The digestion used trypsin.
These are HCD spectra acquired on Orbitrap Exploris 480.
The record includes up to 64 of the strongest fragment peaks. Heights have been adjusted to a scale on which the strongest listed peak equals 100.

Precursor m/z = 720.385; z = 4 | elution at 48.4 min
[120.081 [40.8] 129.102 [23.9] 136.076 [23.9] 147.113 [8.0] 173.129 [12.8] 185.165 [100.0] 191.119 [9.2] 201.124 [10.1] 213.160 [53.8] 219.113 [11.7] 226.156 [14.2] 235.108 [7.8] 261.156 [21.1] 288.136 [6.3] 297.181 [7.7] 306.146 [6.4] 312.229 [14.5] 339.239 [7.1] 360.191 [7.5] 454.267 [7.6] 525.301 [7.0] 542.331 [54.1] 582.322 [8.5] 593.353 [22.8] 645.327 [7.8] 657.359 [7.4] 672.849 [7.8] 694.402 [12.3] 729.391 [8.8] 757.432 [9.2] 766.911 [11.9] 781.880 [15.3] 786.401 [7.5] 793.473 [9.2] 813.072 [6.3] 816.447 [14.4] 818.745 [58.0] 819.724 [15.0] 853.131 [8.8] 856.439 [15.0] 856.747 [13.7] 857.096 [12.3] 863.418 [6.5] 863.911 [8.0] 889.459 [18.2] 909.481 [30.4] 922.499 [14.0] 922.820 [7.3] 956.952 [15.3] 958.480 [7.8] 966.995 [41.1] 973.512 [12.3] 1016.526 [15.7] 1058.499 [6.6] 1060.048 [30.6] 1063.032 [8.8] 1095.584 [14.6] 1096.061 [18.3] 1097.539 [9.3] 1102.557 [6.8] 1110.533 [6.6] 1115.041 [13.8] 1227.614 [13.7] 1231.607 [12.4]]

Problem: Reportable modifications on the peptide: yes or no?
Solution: None to report.

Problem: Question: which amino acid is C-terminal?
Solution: Lysine (K)

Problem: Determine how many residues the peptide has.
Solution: Residues: 25.

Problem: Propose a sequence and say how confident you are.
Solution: IVVLPKIDQFYSMIEEGMKDPAINK
Confidence: very high

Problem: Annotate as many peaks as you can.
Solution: a2 at 185.165 | y21³⁺ at 818.745 | y5 at 542.331 | b2 at 213.160 | immonium F at 120.081 | immonium Y at 136.076 | y1-H2O at 129.102 | y2 at 261.156 | y23³⁺ at 889.459 | y14²⁺ at 781.880 | y22³⁺ at 856.439 | b3 at 312.229 | int. PK at 226.156 | y19²⁺ at 1115.041 | y21²⁺ at 1227.614 | y11 at 1231.607 | y9 at 973.512 | int. PKIDQF at 729.391 | y15²⁺ isotope at 863.911 | y1 at 147.113 | y12²⁺ at 672.849 | int. PKID at 454.267 | y20³⁺ at 786.401 | y6 at 657.359 | int. LPK at 339.239 | y5-NH3 at 525.301 | y10 at 1102.557 | y18²⁺ at 1058.499 | y15²⁺ at 863.418

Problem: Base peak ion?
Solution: The peak at m/z 185.165 belongs to a2, i.e. the first 2 residues (IV), charge 1+, minus CO.

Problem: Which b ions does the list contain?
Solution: b2 and b3.